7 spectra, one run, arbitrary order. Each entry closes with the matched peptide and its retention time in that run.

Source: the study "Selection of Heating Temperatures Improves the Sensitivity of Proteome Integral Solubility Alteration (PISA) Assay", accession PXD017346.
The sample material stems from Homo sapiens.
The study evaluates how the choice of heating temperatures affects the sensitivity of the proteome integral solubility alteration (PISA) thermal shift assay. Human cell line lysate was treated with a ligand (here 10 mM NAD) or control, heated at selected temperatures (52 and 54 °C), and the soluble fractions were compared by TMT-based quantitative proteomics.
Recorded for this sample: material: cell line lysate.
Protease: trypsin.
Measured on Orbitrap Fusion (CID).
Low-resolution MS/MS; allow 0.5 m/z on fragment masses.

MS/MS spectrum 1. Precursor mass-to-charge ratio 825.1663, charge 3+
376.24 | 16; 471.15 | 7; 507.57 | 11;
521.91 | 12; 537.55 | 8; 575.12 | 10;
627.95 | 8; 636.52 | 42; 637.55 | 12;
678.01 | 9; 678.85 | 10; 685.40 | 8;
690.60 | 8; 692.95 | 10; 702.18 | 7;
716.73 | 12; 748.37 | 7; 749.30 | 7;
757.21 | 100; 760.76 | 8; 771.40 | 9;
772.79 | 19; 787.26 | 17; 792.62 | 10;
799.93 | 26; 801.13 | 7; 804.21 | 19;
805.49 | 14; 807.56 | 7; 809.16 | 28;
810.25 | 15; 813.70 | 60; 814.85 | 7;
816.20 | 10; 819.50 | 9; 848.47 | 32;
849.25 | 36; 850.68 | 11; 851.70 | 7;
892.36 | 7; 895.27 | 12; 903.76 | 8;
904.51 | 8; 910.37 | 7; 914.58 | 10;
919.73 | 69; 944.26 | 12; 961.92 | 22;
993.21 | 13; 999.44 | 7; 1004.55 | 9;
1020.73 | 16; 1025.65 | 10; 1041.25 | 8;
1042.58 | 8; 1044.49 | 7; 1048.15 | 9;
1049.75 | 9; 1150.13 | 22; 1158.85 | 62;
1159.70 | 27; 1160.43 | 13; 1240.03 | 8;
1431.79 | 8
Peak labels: y1 = 376.24 | y3 = 636.52 | y5 = 848.47 | y10 = 1431.79 | y10^2+ = 716.73 | y11^2+ = 895.27 | y13^3+ = 678.01 | y14^2+ = 1044.49 | b4 = 685.40 | b5 = 1042.58 | b5^2+ = 521.91 | b9^2+ = 757.21 | b10^2+ = 813.70 | b12^2+ = 919.73 | b13^2+ = 993.21 | b14^2+ = 1049.75 | b5-NH3 = 1025.65 | precursor-H2O^3+ = 819.50 | y3 isotope = 637.55
ID: [TMT6plex]-RGIEK[TMT6plex]PPFELPDFIK[TMT6plex]
Confidence in the match: 0.99
Runners-up: n/a
Eluted at 45.4 min

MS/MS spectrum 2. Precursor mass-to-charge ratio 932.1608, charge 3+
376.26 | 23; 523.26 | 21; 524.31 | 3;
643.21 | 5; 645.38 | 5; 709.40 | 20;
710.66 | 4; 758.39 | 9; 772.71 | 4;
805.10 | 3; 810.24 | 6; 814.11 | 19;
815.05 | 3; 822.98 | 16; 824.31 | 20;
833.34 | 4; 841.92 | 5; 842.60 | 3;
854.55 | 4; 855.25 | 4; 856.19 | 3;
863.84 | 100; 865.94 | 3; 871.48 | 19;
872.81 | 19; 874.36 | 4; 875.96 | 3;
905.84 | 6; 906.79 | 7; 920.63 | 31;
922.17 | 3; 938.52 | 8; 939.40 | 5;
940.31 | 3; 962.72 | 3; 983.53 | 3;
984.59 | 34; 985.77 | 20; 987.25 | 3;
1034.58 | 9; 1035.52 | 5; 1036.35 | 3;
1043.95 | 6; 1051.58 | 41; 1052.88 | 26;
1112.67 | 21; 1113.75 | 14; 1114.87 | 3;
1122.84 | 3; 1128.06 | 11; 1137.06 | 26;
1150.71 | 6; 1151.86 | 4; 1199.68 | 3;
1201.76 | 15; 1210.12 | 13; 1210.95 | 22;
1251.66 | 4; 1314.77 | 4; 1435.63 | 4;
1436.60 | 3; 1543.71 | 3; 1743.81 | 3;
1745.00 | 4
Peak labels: y1 = 376.26 | y2 = 523.26 | y3 = 709.40 | y4 = 824.31 | y5 = 938.52 | y6 = 1051.58 | y7 = 1150.71 | y8 = 1251.66 | y12^2+ = 841.92 | y13^2+ = 905.84 | y14^2+ = 962.72 | b4 = 645.38 | b5 = 758.39 | b6 = 871.48 | b7 = 984.59 | b8 = 1112.67 | b9 = 1199.68 | b10 = 1314.77 | b12 = 1543.71 | b13^2+ = 822.98 | b14 = 1743.81 | b14^2+ = 872.81 | b18^2+ = 1137.06 | b6-NH3 = 854.55 | b13-H2O^2+ = 814.11 | b14-H2O^2+ = 863.84 | b17-H2O^2+ or y6-NH3 = 1034.58 | b18-H2O^2+ or b18-NH3^2+ = 1128.06 | b19^2+ or y19-H2O^2+ = 1210.12 | y2 isotope = 524.31 | y5 isotope = 939.40 | b7 isotope = 985.77 | b8 isotope = 1113.75 | y7 isotope = 1151.86 | b14 isotope = 1745.00
ID: [TMT6plex]-QGTELLIQSDNDTVINDWFK[TMT6plex]
Confidence in the match: 0.99
Runners-up: n/a
Eluted at 57.7 min

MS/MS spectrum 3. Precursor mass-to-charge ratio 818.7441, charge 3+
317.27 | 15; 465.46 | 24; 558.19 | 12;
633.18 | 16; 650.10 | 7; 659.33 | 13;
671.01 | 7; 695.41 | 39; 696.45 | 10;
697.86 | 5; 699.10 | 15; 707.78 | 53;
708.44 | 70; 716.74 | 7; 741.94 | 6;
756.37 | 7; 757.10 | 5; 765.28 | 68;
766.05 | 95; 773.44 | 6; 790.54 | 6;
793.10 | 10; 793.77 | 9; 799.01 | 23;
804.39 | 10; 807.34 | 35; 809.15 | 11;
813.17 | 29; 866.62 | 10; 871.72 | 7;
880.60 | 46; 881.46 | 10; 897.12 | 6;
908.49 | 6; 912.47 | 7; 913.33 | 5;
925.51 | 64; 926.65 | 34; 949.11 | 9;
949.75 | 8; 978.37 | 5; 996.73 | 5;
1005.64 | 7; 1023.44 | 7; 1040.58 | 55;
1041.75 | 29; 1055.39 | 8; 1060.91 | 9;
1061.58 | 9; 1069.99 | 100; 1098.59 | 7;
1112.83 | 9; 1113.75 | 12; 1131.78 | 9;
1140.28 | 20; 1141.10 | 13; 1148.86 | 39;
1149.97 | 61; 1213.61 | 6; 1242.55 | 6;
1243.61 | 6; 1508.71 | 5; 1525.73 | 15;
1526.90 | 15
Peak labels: y6 = 695.41 | y8 = 925.51 | y9 = 1040.58 | y11 = 1242.55 | y14 = 1525.73 | y20^2+ = 1069.99 | b1 = 317.27 | b6 = 773.44 | b7^2+ = 465.46 | b9 = 1113.75 | b12^2+ = 707.78 | b13^2+ = 765.28 | b15^2+ = 880.60 | b17^2+ = 1005.64 | y8-NH3 = 908.49 | y9-NH3 = 1023.44 | y14-NH3 = 1508.71 | b7-NH3 = 912.47 | b12-H2O^2+ = 699.10 | b17-H2O^2+ = 996.73 | b20-H2O^2+ = 1131.78 | b4 or y5 = 558.19 | y17^3+ or b16^3+ = 633.18 | y17^2+ or b16^2+ = 949.11 | y6 isotope = 696.45 | b7-NH3 isotope = 913.33 | y8 isotope = 926.65 | y9 isotope = 1041.75 | y11 isotope = 1243.61 | y14 isotope = 1526.90
ID: [TMT6plex]-SPSGSQRPSVSDDTEHLVNGR
Confidence in the match: 0.99
Runners-up: n/a
Eluted at 6.0 min

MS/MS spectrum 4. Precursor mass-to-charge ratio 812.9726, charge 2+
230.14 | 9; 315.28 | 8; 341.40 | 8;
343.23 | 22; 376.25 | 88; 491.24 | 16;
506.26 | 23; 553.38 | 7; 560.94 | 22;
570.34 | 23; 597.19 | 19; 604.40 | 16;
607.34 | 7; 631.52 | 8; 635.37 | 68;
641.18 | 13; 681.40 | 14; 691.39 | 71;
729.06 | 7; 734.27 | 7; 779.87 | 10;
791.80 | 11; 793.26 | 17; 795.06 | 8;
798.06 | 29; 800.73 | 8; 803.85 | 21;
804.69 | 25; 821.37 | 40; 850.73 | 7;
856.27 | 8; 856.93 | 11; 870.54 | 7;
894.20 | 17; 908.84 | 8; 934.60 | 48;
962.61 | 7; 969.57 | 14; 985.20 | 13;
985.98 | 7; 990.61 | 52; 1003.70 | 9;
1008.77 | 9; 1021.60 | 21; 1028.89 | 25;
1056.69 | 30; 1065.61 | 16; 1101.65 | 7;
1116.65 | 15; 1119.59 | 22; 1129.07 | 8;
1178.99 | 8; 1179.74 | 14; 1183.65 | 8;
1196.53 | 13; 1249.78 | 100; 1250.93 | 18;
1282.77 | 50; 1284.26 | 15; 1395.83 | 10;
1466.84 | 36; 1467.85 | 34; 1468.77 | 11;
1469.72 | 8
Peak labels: y1 = 376.25 | y2 = 491.24 | y3 = 604.40 | y4 = 691.39 | y6 = 990.61 | y7 = 1119.59 | y8 = 1282.77 | b1 = 343.23 | b2 = 506.26 | b3 = 635.37 | b4 = 821.37 | b5 = 934.60 | b6 = 1021.60 | b8 = 1249.78 | y7-H2O = 1101.65 | b7-H2O = 1116.65 | a1 = 315.28 | a3 = 607.34 | precursor-H2O^2+ = 803.85 | b8 isotope = 1250.93
ID: [TMT6plex]-LYEWISIDK[TMT6plex]
Confidence in the match: 0.99
Runners-up: n/a
Eluted at 47.6 min

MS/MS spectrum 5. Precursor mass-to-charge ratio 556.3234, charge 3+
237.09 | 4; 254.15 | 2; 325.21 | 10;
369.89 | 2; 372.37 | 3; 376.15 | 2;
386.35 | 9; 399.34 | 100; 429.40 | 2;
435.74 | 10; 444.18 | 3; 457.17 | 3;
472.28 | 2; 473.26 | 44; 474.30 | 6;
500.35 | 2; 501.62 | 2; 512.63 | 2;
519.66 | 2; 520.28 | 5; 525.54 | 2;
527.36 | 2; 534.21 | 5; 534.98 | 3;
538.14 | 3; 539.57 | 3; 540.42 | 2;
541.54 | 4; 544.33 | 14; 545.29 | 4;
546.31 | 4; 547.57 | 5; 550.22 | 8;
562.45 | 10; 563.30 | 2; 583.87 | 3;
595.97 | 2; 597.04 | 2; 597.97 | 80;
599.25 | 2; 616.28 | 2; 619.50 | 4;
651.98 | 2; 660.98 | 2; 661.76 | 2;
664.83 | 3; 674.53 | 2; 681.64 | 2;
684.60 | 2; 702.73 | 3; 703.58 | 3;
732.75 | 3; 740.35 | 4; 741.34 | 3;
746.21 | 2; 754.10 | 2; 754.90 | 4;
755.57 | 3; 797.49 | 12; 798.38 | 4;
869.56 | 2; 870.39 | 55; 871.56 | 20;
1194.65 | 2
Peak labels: y1 = 376.15 | y2 = 473.26 | y2^2+ = 237.09 | y3 = 544.33 | y6 = 797.49 | y6^2+ = 399.34 | b4^2+ = 386.35 | b5 = 870.39 | b5^2+ = 435.74 | b8^2+ = 562.45 | b9 = 1194.65 | b9^2+ = 597.97 | precursor-H2O^3+ = 550.22 | y2 isotope = 474.30 | y3 isotope = 545.29 | y6 isotope = 798.38 | b5 isotope = 871.56
ID: [TMT6plex]-EEWPVPGVAPK[TMT6plex]
Confidence in the match: 0.99
Runners-up: n/a
Eluted at 26.9 min

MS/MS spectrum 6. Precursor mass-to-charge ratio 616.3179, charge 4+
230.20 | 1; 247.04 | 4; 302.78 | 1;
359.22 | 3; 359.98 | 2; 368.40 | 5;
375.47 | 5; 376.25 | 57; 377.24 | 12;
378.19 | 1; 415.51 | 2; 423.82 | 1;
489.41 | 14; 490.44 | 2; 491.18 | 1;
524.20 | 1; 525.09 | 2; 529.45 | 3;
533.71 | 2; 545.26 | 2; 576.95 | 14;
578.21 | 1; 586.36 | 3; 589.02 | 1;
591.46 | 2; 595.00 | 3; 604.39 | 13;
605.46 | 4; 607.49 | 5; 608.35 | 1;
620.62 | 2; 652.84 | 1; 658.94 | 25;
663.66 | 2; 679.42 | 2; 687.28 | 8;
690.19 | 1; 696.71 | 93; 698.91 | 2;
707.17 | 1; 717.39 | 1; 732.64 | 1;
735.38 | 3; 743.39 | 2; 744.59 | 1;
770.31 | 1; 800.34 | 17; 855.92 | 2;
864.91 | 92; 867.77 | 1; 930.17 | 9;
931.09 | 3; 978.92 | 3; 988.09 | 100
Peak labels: y1 = 376.25 | y2 = 489.41 | y3 = 604.39 | y4 = 735.38 | y4^2+ = 368.40 | b8^2+ = 529.45 | b9^2+ = 595.00 | b11^2+ = 743.39 | b12^2+ = 800.34 | b13^2+ = 864.91 | b14^2+ = 930.17 | y1-NH3 = 359.22 | y1 isotope = 377.24 | y2 isotope = 490.44 | y3 isotope = 605.46
ID: [TMT6plex]-AVLDNSDLMHC[Carbamidomethyl]LEMDIK[TMT6plex]
Confidence in the match: 0.99
Runners-up: n/a
Eluted at 52.7 min

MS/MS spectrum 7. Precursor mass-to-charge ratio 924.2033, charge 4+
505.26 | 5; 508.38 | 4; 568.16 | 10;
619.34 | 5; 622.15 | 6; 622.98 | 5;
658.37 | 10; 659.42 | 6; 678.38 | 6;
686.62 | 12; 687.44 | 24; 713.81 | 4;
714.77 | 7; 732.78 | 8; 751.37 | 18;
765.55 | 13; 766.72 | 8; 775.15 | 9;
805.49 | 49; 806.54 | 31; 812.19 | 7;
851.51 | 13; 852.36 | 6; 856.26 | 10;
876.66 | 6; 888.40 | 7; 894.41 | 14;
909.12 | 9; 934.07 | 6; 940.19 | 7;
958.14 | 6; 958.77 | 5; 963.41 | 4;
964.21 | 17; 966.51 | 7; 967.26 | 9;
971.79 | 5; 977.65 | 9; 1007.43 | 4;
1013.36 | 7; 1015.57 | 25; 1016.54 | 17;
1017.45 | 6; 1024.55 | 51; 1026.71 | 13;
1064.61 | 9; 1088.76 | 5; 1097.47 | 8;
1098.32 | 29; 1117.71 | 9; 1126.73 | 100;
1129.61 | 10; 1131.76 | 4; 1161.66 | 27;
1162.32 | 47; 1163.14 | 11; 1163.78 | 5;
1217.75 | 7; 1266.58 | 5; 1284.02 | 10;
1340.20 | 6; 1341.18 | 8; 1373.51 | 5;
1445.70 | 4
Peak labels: y2 = 505.26 | y4 = 765.55 | y12^2+ = 851.51 | y13^2+ = 909.12 | y14^2+ = 966.51 | y16^2+ = 1097.47 | y18^2+ = 1161.66 | b3 = 658.37 | b4 = 805.49 | b7 = 1129.61 | b20-H2O^2+ = 1266.58 | y17^3+ or b11^2+ = 751.37 | y6 or b6 = 1015.57 | y4 isotope = 766.72 | b4 isotope = 806.54
ID: [TMT6plex]-LWEFPINNEAGFDDDGSEFHEHIFLEK[TMT6plex]
Confidence in the match: 0.99
Runners-up: n/a
Eluted at 59.1 min